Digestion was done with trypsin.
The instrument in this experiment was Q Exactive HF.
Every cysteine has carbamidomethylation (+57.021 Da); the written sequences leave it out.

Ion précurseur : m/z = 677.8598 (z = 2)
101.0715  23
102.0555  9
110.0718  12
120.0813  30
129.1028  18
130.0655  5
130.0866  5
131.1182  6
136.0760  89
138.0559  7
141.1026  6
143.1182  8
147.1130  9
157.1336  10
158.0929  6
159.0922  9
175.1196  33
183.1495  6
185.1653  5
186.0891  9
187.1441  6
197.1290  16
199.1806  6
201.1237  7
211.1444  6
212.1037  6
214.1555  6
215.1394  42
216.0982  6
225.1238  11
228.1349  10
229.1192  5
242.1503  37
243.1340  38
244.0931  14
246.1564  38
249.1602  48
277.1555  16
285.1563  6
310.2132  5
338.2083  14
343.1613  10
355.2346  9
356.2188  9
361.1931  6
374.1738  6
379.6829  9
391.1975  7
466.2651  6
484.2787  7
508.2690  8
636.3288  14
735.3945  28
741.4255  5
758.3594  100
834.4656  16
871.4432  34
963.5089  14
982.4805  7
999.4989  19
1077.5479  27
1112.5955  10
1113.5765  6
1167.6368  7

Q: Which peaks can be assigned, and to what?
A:
y1	175.12
y2	246.16
y6	758.36
y6 2+	379.68
y7	871.44
y8	999.50
y9	1112.60
b2	243.13
b3	356.22
b4	484.28
y1-NH3	158.09
y8-NH3	982.48
b2-H2O	225.12
b3-H2O	338.21
b4-H2O	466.27
a1	102.06
a2	215.14
internal LLQ	355.23
imm Q	101.07
imm W	159.09

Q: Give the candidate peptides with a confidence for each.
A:
1) ELLQLPNWDAR: near certain, 99%

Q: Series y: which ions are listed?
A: y1, y2, y6, y7, y8 and y9.

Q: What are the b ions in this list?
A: b2, b3 and b4.

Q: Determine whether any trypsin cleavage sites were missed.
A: Missed cleavages: none.

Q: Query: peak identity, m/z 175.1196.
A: The ion observed at m/z 175.1196 is y1. It represents the last residue (R), charge 1+.